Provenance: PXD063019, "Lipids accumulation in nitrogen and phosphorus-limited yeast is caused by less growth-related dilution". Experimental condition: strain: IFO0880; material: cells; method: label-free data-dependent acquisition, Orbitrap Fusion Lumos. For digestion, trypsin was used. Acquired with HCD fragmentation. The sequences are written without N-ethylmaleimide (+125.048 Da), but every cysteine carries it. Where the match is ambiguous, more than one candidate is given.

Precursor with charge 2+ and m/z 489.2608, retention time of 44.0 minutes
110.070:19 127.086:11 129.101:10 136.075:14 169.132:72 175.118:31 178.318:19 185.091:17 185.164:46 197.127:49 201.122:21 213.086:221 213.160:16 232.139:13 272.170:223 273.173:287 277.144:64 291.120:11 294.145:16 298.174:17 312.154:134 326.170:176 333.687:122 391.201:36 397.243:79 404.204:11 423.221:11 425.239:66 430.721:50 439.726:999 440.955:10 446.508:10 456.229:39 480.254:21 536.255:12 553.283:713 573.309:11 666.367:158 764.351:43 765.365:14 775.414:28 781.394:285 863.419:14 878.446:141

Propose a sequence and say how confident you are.
1. VPDLPSHGR (0.99)

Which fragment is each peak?
| m/z | ion |
|---|---|
| 175.118 | y1 |
| 232.139 | y2 |
| 456.229 | y4 |
| 553.283 | y5 |
| 277.144 | y5++ |
| 666.367 | y6 |
| 333.687 | y6++ |
| 781.394 | y7 |
| 391.201 | y7++ |
| 878.446 | y8 |
| 439.726 | y8++ |
| 197.127 | b2 |
| 312.154 | b3 |
| 425.239 | b4 |
| 536.255 | y5-NH3 |
| 430.721 | y8-H2O++ |
| 294.145 | b3-H2O |
| 169.132 | a2 |
| 397.243 | a4 |
| 480.254 | precursor-H2O++ |
| 185.091 | PS internal |
| 213.086 | PD internal |
| 298.174 | LPS internal |
| 326.170 | PDL internal |
| 423.221 | PDLP internal |
| 110.070 | imm H |